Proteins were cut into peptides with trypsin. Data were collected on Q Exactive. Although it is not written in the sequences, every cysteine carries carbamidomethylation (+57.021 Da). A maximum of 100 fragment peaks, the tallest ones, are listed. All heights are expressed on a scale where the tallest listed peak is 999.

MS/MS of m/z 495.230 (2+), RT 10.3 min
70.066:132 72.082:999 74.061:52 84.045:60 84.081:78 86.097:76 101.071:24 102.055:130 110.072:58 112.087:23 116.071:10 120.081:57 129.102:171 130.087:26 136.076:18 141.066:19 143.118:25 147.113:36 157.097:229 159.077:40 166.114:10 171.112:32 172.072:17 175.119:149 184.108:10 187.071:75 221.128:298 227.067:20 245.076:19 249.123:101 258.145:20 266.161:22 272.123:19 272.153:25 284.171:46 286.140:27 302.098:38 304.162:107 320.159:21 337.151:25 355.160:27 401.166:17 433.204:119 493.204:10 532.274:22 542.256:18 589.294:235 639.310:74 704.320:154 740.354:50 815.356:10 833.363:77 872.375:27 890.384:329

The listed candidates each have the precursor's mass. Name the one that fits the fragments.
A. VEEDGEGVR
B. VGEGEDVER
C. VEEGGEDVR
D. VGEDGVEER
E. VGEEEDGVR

The answer is VGEDGVEER, option D.

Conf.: 99%
Marked peaks:
- 175.12: y1
- 304.16: y2
- 433.20: y3
- 532.27: y4
- 589.29: y5
- 704.32: y6
- 833.36: y7
- 890.38: y8
- 157.10: b2
- 286.14: b3
- 401.17: b4
- 872.38: y8-H2O
- 129.10: a2
- 258.15: a3
- 159.08: GE-CO internal
- 187.07: GE internal
- 227.07: ED-H2O internal
- 245.08: ED internal
- 272.12: DGV internal
- 302.10: GED internal
- 72.08: imm V
- 84.05: imm E-H2O
- 102.06: imm E
- 112.09: imm R-NH3